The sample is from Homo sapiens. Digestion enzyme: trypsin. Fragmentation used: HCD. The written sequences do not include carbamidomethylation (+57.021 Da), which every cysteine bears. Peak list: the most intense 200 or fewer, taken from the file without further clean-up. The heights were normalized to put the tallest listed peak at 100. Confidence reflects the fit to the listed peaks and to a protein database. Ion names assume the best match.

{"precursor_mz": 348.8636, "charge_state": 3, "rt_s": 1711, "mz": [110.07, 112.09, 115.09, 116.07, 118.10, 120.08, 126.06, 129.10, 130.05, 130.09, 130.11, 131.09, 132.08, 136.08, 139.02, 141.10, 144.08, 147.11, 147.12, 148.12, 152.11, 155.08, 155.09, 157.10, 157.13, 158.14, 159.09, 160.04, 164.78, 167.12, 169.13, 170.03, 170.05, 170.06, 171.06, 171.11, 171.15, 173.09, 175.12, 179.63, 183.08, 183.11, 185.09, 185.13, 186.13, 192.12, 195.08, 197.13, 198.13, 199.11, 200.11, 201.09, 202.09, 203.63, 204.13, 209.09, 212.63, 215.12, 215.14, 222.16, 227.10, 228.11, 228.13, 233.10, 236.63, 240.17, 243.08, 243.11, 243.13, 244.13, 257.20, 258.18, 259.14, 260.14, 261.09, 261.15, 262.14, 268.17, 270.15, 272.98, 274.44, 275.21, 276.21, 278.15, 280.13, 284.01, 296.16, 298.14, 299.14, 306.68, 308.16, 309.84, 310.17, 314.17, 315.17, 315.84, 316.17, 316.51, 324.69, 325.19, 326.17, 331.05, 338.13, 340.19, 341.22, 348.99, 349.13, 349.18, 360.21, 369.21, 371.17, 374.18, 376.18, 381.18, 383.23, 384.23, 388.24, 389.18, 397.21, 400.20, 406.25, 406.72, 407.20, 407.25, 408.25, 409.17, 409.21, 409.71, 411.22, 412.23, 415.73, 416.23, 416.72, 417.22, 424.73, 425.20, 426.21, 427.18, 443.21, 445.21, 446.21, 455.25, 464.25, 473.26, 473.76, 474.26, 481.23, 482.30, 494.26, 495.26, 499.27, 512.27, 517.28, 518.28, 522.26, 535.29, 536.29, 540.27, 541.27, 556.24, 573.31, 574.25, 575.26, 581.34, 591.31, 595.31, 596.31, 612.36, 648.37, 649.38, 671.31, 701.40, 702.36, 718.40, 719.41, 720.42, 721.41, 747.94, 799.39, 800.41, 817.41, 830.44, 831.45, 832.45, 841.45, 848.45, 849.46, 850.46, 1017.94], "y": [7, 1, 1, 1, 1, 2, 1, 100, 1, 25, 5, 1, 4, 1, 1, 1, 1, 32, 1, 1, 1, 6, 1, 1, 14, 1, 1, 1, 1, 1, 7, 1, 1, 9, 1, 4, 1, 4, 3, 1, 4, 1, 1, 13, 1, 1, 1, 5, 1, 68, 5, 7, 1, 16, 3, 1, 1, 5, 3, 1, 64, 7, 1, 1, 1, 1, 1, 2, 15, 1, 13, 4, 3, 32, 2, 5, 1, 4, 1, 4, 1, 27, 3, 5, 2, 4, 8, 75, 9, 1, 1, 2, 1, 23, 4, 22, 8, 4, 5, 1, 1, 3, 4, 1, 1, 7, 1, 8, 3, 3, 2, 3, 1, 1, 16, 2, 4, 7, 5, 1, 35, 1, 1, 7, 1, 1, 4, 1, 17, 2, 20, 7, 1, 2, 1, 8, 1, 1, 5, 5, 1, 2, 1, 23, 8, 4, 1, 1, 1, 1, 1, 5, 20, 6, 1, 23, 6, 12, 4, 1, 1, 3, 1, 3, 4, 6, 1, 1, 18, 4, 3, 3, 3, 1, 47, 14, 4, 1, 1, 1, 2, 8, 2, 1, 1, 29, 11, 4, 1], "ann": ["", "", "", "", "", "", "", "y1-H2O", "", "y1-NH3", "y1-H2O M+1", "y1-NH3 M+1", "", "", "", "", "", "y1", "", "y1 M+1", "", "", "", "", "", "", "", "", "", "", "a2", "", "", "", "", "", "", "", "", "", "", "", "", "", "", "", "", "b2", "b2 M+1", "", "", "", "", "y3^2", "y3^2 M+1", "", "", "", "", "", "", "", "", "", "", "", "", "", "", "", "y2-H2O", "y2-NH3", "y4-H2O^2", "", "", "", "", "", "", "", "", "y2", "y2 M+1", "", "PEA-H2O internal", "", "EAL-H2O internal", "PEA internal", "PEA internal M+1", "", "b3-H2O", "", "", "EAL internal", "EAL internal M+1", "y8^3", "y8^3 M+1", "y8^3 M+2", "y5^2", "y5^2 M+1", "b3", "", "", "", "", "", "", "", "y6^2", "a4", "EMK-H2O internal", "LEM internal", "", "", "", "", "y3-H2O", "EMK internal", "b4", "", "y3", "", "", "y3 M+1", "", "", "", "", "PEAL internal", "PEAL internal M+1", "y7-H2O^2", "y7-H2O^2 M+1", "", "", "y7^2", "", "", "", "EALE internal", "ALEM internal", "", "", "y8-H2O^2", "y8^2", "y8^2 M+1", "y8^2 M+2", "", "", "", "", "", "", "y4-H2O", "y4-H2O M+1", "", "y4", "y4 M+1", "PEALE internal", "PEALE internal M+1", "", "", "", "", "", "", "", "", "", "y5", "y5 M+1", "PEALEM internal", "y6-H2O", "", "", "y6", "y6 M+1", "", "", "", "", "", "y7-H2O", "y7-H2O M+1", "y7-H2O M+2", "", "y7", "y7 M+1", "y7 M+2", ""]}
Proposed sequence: VPEALEMKK
Reliability: very high
Other contenders: -
Modified residues: none; Elemental formula: C46H81N11O14S; Monoisotopic mass: 1043.5685 Da; Mass error: +0.4 ppm; Organism: Homo sapiens